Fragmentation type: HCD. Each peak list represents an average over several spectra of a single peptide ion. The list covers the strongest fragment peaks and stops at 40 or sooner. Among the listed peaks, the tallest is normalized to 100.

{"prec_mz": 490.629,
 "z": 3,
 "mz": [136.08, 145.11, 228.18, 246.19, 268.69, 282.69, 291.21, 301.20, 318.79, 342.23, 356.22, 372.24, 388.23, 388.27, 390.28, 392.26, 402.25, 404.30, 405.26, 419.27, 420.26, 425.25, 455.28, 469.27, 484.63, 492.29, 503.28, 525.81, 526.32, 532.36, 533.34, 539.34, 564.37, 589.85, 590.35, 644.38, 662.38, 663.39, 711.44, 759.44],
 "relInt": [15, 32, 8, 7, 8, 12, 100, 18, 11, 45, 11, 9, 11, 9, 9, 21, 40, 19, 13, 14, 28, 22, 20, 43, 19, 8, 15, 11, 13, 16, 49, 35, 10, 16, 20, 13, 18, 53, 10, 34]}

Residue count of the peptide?
8 residues.

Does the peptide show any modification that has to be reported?
Yes. Modification list: an iTRAQ 4-plex tag on the N-terminus, an iTRAQ 4-plex tag on K2 and an iTRAQ 4-plex tag on K8.

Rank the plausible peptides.
(+144.10)-FK(+144.10)FPELEK(+144.10) (prob. 99%)

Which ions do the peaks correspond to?
291.21 y1, 533.34 y3, 469.27 b5 2+, 402.25 y2-H2O, 759.44 y5, 145.11 intact tag, 420.26 y2, 590.35 y7 2+ isotope, 484.63 precursor-H2O 3+, 662.38 y4, 589.85 y7 2+, 526.32 b6 2+ isotope, 644.38 y4-H2O, 282.69 b2 2+, 525.81 b6 2+, 356.22 b3 2+, 564.37 b2, 711.44 b3

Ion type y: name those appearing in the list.
y1, y2, y3, y4, y5 and y7.

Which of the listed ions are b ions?
b2, b3, b5 and b6.